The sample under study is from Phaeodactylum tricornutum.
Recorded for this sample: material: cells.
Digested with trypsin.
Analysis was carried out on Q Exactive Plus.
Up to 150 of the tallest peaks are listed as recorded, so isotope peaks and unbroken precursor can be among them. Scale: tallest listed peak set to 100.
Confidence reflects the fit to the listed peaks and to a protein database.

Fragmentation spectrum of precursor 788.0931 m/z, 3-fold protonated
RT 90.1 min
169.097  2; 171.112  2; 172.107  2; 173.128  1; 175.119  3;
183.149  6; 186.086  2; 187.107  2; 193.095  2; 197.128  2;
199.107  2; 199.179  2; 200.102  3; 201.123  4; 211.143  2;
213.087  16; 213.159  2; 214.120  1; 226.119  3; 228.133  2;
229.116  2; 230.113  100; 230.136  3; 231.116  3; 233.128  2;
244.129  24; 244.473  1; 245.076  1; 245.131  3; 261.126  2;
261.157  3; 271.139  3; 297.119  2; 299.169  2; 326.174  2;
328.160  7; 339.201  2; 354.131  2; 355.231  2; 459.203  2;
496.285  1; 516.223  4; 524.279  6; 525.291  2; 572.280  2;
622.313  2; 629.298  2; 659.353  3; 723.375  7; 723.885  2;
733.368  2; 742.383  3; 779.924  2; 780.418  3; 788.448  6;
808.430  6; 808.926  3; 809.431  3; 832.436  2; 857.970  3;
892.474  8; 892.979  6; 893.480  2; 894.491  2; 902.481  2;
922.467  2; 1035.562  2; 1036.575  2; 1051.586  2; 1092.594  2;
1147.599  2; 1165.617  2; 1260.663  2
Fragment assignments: 169.097 internal VS-H2O, 171.112 internal GI, 172.107 a2, 173.128 internal SL-CO, 183.149 internal IP-CO, 187.107 internal VS, 200.102 b2, 201.123 internal SL, 211.143 internal IP, 213.087 y2-NH3, 226.119 internal GVS-H2O, 230.113 y2, 231.116 internal MV, 244.129 internal GVS, 245.131 internal LM, 299.169 internal QLG, 326.174 y3-NH3, 328.160 b3, 355.231 internal GILA, 459.203 b4, 516.223 b5, 629.298 b6, 742.383 b7, 832.436 b15 2+, 1051.586 y10-H2O
ID: [+57.0215]-AAQMGILALMVHEQLGVSLIPN
Confidence: uncertain